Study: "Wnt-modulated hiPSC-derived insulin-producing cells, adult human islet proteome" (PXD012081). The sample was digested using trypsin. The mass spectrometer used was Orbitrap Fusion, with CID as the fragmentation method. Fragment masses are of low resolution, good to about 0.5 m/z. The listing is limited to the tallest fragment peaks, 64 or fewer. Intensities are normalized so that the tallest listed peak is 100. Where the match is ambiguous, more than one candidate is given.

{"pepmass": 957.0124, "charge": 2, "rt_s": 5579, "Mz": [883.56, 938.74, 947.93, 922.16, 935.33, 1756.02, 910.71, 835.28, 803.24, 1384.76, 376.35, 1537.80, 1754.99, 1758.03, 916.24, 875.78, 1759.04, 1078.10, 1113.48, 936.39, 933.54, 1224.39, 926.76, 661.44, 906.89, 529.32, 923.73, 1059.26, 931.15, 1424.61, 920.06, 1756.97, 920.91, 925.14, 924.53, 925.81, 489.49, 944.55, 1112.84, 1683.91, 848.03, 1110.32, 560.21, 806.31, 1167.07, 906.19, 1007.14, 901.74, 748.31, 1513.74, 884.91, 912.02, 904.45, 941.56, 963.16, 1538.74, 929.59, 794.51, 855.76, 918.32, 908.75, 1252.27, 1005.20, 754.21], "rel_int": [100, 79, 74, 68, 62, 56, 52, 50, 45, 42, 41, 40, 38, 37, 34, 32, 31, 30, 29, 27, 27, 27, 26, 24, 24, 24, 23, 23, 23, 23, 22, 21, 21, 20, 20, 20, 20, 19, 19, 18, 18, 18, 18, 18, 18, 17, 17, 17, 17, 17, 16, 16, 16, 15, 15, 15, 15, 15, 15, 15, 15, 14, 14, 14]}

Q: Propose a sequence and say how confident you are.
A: (tmt)-GLEC(cam)NFGASSTALK(tmt) (confidence 99%)

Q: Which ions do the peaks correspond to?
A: {"y1 +K(tmt)": 376.35, "y2 +L": 489.49, "y3 +A": 560.21, "y4 +T": 661.44, "y5 +S": 748.31, "y6 +S": 835.28, "y11": 1384.76, "y12 +E": 1513.74, "b3 +(tmt)-GLE": 529.32, "b5 +C(cam)N": 803.24, "b12": 1424.61, "b13 +L": 1537.80, "b6-NH3": 933.54, "precursor-H2O++": 947.93, "b13 13C": 1538.74}

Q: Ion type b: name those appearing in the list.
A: b3, b5, b12 and b13.

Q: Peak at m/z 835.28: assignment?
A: Ion: y6. m/z: 835.28. Corresponds to the last 6 residues (SSTALK), charge 1+.

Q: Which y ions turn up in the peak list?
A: y1, y2, y3, y4, y5, y6, y11 and y12.

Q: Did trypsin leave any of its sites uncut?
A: No missed cleavages.